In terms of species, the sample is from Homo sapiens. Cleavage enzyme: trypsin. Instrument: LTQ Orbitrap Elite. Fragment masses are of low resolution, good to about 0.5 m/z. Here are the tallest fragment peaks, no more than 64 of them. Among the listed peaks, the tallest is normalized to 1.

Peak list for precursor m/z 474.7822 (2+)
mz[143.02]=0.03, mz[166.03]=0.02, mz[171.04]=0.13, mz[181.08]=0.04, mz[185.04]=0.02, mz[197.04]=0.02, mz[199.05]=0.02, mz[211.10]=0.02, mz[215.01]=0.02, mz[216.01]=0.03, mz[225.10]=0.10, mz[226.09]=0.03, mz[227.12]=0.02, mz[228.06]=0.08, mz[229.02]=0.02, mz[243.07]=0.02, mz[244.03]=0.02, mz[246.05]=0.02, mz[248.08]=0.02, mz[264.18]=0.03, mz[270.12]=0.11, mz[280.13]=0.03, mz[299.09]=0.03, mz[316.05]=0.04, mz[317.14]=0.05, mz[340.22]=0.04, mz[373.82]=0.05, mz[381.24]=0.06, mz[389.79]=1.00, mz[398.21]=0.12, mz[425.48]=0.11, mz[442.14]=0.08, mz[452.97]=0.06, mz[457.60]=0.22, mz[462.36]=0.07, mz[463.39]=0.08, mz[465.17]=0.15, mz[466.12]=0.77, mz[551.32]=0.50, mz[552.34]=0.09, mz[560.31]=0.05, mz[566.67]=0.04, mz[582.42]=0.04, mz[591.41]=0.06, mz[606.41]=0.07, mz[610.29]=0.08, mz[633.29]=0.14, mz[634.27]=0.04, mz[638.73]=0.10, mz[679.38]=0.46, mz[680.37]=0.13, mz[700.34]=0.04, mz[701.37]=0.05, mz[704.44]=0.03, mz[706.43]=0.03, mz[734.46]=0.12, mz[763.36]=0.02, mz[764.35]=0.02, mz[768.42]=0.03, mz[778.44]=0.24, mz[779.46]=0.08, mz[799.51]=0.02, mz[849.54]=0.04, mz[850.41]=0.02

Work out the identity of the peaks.
181.08 is y_1 | 280.13 is y_2 | 551.32 is y_5 | 679.38 is y_6 | 340.22 is y_6++ | 778.44 is y_7 | 389.79 is y_7++ | 849.54 is y_8 | 425.48 is y_8++ | 171.04 is b_2 | 270.12 is b_3 | 398.21 is b_4 | 768.42 is b_8 | 381.24 is b_4-NH3 | 143.02 is a_2 | 466.12 is prec-H2O++ | 552.34 is y_5 isotope | 680.37 is y_6 isotope | 779.46 is y_7 isotope | 850.41 is y_8 isotope

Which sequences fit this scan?
VAVQGDVVR(+6.02)
ID confidence: 0.99

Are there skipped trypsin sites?
No site was missed.

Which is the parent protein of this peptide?
Bifunctional glutamate/proline--tRNA ligase (EPRS1, P07814), residues 757 to 765.